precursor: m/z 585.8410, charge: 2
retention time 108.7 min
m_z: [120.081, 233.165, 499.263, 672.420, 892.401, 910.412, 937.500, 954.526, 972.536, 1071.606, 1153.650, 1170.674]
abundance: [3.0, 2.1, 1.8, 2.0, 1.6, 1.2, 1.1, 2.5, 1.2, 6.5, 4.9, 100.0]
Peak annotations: 672.420 y(5), 499.263 b(4), 954.526 b(7), 937.500 b(7)-NH3, 1170.674 precursor
Candidate peptides:
  NLRDWLRVV	high
Modified residues: none | Elemental formula: C53H87N17O13 | Calculated mass: 1169.6669 Da | Matched intensity: 84% | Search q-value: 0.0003 | Measured neutral mass: 1169.667 Da | Order not shown by the fragments: N1-D4, W5-R7

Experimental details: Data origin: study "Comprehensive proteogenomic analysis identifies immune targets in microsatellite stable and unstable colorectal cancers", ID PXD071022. Sample organism: Homo sapiens. Experimental condition: material: primary tumor tissue (colon); clinical group: colorectal adenocarcinoma; extract: HLA class I peptides (W6/32 immunoprecipitation). The analysis was done without digesting the sample with a protease. MS/MS acquired on Orbitrap Ascend.